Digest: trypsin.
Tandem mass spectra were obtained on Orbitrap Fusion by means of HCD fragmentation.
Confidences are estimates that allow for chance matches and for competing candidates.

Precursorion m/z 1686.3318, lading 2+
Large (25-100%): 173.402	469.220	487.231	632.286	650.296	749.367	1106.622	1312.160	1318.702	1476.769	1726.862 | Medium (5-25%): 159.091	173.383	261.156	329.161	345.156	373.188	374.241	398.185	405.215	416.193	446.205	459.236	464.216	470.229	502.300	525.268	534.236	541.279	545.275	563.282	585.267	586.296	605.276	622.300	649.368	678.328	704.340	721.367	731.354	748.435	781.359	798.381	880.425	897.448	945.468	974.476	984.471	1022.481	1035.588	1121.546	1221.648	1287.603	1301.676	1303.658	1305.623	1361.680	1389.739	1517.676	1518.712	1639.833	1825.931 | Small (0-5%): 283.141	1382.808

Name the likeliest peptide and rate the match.
SAWAAYVPGAFPDNVVSYSAPN[+0.9840]ASTVVFQLNK, 98%

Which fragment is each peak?
159.091  W immonium
261.156  y(2)
329.161  AWA internal
345.156  b(3)
373.188  PGAF internal
374.241  y(3)
398.185  b(4)-18
405.215  AAYV internal
416.193  b(4)
459.236  a(5)
469.220  b(5)-18
487.231  b(5)
502.300  y(4)
525.268  PDNVV internal
585.267  PGAFPD internal
622.300  a(6)
632.286  b(6)-18
649.368  y(5)
650.296  b(6)
721.367  a(7)
731.354  b(7)-18
748.435  y(6)
749.367  b(7)
974.476  b(10)
1035.588  y(9)
1106.622  y(10)
1121.546  b(11)
1221.648  y(11)
1301.676  y(12)-17
1303.658  y(25)-17(2+)
1312.160  y(25)(2+)
1318.702  y(12)
1361.680  y(26)(2+)
1389.739  y(13)
1476.769  y(14)
1639.833  y(15)
1726.862  y(16)
1825.931  y(17)

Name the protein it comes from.
Periplasmic oligopeptide-binding protein (oppA, A0A0D8FXN5), residues 159 to 190.

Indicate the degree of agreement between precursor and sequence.
Against the calculated m/z of 1686.3328, the error is -0.6 ppm.

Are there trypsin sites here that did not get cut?
No site was missed.

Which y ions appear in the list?
y2, y3, y4, y5, y6, y9, y10, y11, y12, y13, y14, y15, y16, y17, y25 and y26.